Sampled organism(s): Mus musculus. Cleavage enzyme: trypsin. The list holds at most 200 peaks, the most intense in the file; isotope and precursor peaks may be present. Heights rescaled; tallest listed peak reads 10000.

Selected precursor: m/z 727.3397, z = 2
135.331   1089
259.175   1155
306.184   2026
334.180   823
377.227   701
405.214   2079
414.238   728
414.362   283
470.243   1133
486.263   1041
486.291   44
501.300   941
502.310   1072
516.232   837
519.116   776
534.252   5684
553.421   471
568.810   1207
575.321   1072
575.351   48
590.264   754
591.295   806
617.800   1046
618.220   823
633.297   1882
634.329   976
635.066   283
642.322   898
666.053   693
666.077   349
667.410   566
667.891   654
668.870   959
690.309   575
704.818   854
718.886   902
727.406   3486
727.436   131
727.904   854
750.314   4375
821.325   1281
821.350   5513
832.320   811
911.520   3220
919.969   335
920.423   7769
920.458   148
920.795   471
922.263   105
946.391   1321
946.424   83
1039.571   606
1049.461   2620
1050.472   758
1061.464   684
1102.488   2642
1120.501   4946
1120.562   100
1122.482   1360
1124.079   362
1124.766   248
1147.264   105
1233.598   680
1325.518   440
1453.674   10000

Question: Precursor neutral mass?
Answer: Taking the proton mass 1.00728 off the m/z and then multiplying by 2 gives 1452.665 Da.

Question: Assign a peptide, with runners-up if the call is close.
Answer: [+57.0215]-YLAEVAC[+57.0215]GDDRK - 85%

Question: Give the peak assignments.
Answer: 1453.674 precursor; 920.423 y8; 534.252 b4; 821.350 y7; 1120.501 y10; 750.314 y6; 1102.488 y10-H2O; 1049.461 y9; 405.214 b3; 306.184 a2; 516.232 y4-NH3; 334.180 b2; 1050.472 y9 isotope; 1233.598 y11

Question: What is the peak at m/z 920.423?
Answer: The signal at m/z 920.423 corresponds to y8, namely the last 8 residues (VACGDDRK), charge 1+.